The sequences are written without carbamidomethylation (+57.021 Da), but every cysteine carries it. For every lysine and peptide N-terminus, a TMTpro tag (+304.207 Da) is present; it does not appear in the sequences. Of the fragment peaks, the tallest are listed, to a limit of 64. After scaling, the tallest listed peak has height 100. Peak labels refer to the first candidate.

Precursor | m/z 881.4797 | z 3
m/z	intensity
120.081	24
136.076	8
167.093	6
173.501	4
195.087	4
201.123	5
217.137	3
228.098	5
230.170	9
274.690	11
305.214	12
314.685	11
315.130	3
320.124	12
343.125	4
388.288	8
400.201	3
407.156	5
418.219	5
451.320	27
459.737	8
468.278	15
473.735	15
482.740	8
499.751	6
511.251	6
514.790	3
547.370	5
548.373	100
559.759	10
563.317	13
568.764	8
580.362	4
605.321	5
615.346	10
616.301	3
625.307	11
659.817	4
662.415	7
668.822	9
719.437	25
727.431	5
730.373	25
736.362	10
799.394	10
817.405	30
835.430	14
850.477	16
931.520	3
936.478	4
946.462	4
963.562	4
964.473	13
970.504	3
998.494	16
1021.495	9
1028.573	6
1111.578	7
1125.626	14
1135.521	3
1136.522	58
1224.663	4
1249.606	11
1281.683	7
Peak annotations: 120.081 is imm(F), 136.076 is imm(Y), 305.214 is whole tag, 451.320 is y1+, 514.790 is y6++, 563.317 is y7++, 580.362 is y2+, 605.321 is b3+, 727.431 is y3+, 736.362 is b4+, 835.430 is b5+, 931.520 is y5+, 970.504 is a6+, 998.494 is b6+, 1028.573 is y6+, 1111.578 is b7+, 1125.626 is y7+, 1224.663 is b8+, 1281.683 is b9+
Putative peptide: NGEMVYIIGHVPPGFFEK
ID confidence: 99%
Modifications: only the fixed ones
Theoretical neutral mass: 2641.4224 Da
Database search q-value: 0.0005
Protein: Acid sphingomyelinase-like phosphodiesterase (Smpdl3b, Q4V7D9)
Species: Rattus norvegicus
Measured neutral mass: 2641.417 Da
Stretches of unproven order: N1-E3, H10-V11, G14-F15

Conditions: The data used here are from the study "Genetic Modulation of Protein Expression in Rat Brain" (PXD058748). The biological source of the sample is Rattus norvegicus. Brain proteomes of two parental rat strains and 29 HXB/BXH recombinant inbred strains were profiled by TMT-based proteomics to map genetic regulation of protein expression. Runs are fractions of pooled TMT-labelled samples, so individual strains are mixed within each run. Experimental condition: material: whole brain. Cleavage enzyme: trypsin. Instrument = Orbitrap Fusion; fragmentation = HCD.